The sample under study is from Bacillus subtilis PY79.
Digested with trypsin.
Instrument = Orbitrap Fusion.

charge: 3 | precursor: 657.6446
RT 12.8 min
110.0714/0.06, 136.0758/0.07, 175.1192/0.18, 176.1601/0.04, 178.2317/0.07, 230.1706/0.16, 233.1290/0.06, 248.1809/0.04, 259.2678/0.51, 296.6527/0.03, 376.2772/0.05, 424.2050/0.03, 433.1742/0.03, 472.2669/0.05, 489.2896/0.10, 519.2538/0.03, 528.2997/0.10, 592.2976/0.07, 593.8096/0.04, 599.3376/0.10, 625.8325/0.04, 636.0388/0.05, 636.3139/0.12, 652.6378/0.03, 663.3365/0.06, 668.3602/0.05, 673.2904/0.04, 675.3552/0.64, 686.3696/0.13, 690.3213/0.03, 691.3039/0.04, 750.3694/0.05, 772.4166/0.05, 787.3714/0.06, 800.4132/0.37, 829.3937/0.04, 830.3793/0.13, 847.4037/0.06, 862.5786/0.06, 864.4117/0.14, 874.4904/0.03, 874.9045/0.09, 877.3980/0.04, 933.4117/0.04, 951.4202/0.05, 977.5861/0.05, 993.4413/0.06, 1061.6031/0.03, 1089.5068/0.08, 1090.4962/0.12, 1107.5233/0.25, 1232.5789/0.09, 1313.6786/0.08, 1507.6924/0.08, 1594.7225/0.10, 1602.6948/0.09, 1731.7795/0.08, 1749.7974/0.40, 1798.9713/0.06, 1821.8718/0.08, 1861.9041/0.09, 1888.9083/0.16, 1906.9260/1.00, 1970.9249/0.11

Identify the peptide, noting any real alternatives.
[TMT6plex]-M[Oxidation]SQASNPYGDGEASRR
ID confidence: 99%

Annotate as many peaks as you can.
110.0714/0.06 [unassigned], 136.0758/0.07 [imm Y], 175.1192/0.18 [y(1)], 176.1601/0.04 [unassigned], 178.2317/0.07 [unassigned], 230.1706/0.16 [tag ion], 233.1290/0.06 [unassigned], 248.1809/0.04 [unassigned], 259.2678/0.51 [unassigned], 296.6527/0.03 [unassigned], 376.2772/0.05 [unassigned], 424.2050/0.03 [y(8) 2+], 433.1742/0.03 [internal PYGD], 472.2669/0.05 [y(4)-NH3], 489.2896/0.10 [y(4)], 519.2538/0.03 [unassigned], 528.2997/0.10 [b(3)-CH4SO], 592.2976/0.07 [b(3)], 593.8096/0.04 [unassigned], 599.3376/0.10 [b(4)-CH4SO], 625.8325/0.04 [unassigned], 636.0388/0.05 [unassigned], 636.3139/0.12 [parent-CH4SO 3+], 652.6378/0.03 [unassigned], 663.3365/0.06 [b(4)], 668.3602/0.05 [unassigned], 673.2904/0.04 [unassigned], 675.3552/0.64 [y(6)], 686.3696/0.13 [b(5)-CH4SO], 690.3213/0.03 [y(13) 2+], 691.3039/0.04 [unassigned], 750.3694/0.05 [b(5)], 772.4166/0.05 [unassigned], 787.3714/0.06 [unassigned], 800.4132/0.37 [b(6)-CH4SO], 829.3937/0.04 [y(8)-H2O], 830.3793/0.13 [y(8)-NH3], 847.4037/0.06 [y(8)], 862.5786/0.06 [unassigned], 864.4117/0.14 [b(6)], 874.4904/0.03 [unassigned], 874.9045/0.09 [unassigned], 877.3980/0.04 [unassigned], 933.4117/0.04 [unassigned], 951.4202/0.05 [unassigned], 977.5861/0.05 [unassigned], 993.4413/0.06 [y(9)-NH3], 1061.6031/0.03 [unassigned], 1089.5068/0.08 [y(10)-H2O], 1090.4962/0.12 [y(10)-NH3], 1107.5233/0.25 [y(10)], 1232.5789/0.09 [b(10)-CH4SO], 1313.6786/0.08 [unassigned], 1507.6924/0.08 [y(14)], 1594.7225/0.10 [y(15)], 1602.6948/0.09 [unassigned], 1731.7795/0.08 [unassigned], 1749.7974/0.40 [unassigned], 1798.9713/0.06 [unassigned], 1821.8718/0.08 [unassigned], 1861.9041/0.09 [unassigned], 1888.9083/0.16 [unassigned], 1906.9260/1.00 [unassigned], 1970.9249/0.11 [parent]

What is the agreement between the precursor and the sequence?
Taking 657.6444 as the calculated m/z, the error equals +0.2 ppm.

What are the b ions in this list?
b3, b4, b5 and b6.